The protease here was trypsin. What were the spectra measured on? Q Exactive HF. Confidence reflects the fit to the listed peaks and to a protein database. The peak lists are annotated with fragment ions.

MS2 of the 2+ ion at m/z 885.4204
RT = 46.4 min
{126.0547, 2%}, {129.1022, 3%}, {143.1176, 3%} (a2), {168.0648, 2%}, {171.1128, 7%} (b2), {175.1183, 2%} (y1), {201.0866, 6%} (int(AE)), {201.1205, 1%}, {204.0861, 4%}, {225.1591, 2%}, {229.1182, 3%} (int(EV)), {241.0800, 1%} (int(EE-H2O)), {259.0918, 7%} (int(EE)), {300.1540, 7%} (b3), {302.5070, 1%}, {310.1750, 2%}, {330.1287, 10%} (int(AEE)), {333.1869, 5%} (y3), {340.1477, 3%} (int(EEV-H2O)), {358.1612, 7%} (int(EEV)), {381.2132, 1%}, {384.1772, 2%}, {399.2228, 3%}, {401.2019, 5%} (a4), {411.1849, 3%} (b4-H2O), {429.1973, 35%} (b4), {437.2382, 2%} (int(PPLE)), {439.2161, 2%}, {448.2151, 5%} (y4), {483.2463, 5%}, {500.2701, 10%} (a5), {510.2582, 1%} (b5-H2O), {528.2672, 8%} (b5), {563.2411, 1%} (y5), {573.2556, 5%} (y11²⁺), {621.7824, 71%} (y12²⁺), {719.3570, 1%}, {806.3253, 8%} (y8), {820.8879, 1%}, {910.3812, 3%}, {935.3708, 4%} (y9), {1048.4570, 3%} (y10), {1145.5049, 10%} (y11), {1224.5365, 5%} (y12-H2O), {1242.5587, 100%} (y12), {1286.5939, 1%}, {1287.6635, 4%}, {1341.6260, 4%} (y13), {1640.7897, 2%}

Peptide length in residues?
A total of 17 residues.

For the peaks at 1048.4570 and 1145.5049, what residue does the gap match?
For a gap of 97.0479, the match is proline (P), with residue mass 97.0528.

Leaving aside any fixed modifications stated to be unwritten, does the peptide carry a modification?
None to report.

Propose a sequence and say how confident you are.
1. VAEEVPPLEGGEDDASR, probability 0.90

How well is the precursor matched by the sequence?
Since the calculated m/z is 885.4130, the error works out to +8.3 ppm.